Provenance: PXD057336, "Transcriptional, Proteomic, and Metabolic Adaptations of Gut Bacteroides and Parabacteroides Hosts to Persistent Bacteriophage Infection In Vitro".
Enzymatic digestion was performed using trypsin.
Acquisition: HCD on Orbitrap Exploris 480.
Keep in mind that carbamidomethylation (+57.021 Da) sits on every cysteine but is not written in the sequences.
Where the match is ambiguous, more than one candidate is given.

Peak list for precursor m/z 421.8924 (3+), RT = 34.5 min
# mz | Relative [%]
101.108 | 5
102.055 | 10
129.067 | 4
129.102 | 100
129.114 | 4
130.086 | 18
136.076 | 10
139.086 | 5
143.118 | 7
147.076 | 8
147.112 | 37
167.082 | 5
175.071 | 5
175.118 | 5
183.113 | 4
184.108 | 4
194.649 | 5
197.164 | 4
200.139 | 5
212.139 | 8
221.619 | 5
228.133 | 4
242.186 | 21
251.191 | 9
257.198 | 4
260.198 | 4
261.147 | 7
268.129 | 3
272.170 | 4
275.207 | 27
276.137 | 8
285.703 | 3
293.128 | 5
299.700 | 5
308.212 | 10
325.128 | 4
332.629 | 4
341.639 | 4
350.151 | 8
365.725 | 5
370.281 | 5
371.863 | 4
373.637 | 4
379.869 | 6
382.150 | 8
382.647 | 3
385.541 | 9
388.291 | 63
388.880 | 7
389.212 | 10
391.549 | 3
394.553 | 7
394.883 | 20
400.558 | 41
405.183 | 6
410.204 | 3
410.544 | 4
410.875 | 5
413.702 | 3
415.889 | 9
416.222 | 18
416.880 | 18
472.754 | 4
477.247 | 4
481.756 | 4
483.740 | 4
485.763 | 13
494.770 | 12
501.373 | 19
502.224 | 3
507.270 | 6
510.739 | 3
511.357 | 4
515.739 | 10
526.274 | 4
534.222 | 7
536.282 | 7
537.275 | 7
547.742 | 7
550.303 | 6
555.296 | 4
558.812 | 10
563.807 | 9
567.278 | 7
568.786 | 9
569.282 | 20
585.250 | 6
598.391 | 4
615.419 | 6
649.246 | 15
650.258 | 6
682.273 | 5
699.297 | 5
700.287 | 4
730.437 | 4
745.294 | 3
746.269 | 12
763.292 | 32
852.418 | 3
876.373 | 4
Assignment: M[Oxidation]KEEDNILKK
Confidence: high, 99%
Mods: oxidation on M1 | Formula: C53H94N14O19S | Precursor mass error: +1.1 ppm | Matched intensity: 61% | Bond coverage: 9 of 9 | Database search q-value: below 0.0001 | Measured neutral mass: 1262.655 Da
Marked peaks: 129.10 is y(1)-H2O; 388.29 is y(3); 400.56 is precursor-CH4SO+++; 147.11 is y(1); 763.29 is b(6); 275.21 is y(2); 242.19 is internal LK; 501.37 is y(4); 130.09 is y(1)-NH3; 649.25 is b(5); 485.76 is y(8)-H2O++; 746.27 is b(6)-NH3; 494.77 is y(8)++; 308.21 is y(5)++; 102.06 is imm(E); 558.81 is y(9)++; 251.19 is y(4)++; 415.89 is precursor-H2O+++; 276.14 is b(2); 212.14 is b(2)-CH4SO; 382.15 is b(6)++; 534.22 is b(4); 405.18 is b(3); 615.42 is y(5); 550.30 is y(9)-NH3++; 585.25 is b(5)-CH4SO; 699.30 is b(6)-CH4SO; 365.73 is y(6)++; 200.14 is internal NI-CO; 299.70 is y(5)-NH3++; 194.65 is y(3)++; 370.28 is y(3)-H2O; 101.11 is imm(K); 373.64 is b(6)-NH3++; 228.13 is internal NI; 876.37 is b(7); 598.39 is y(5)-NH3; 730.44 is y(6); 257.20 is y(2)-H2O; 325.13 is b(5)++